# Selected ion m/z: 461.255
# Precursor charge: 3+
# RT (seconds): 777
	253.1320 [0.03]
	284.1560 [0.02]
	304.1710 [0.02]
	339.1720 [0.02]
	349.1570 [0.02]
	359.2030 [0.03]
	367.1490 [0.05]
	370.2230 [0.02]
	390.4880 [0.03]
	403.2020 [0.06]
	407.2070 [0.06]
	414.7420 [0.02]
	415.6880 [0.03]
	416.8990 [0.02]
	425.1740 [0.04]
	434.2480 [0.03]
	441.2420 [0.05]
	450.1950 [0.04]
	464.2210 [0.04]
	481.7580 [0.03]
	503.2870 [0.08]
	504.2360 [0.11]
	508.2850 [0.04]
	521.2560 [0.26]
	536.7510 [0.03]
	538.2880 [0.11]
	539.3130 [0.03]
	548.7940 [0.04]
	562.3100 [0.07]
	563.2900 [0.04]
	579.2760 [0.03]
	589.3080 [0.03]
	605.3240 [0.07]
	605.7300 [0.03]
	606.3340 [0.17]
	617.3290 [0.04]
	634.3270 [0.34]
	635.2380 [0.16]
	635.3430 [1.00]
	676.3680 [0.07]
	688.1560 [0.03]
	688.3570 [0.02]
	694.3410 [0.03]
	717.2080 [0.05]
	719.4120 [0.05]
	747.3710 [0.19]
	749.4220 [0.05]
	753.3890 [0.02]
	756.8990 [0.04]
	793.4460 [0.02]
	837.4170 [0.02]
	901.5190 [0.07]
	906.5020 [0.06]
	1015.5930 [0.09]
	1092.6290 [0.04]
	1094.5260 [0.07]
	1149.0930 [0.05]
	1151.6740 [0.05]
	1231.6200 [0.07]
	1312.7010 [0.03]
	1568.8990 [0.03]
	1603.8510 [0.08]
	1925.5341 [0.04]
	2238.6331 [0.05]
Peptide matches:
#1 ATGHPGIIPPHATL [0.99]
Modified residues: none
Bond coverage: 8 of 13
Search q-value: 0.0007
Protein: Peptidyl-prolyl cis-trans isomerase FKBP1A (Fkbp1a, P26883)
Protein positions: 85-98
Neutral mass: 1380.743 Da
Order taken from the database: A1-T2, G3-H4, H11-L14
Ion assignments:
- b4-H2O+, 349.1570
- y4+, 441.2420
- b5+, 464.2210
- b6+, 521.2560
- y5+, 538.2880
- y12++, 605.3240
- a7+, 606.3340
- y6-H2O+, 617.3290
- b7+, 634.3270
- y6+, 635.3430
- y10+, 1015.5930

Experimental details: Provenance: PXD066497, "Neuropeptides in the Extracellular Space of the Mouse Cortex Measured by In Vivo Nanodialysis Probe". Source organism: Mus musculus. Neuropeptides in the extracellular space of mouse primary somatosensory cortex were sampled in vivo with a membrane-free silicon nanodialysis probe and analysed by LC-MS (DDA-PASEF discovery, PRM-PASEF targeted). Somatosensory cortex tissue extracts were analysed by DDA to build a spectral library and to compare peptides with local mRNA expression. Data were acquired on peptides that had not been treated with a protease. Analysis was carried out on timsTOF Pro.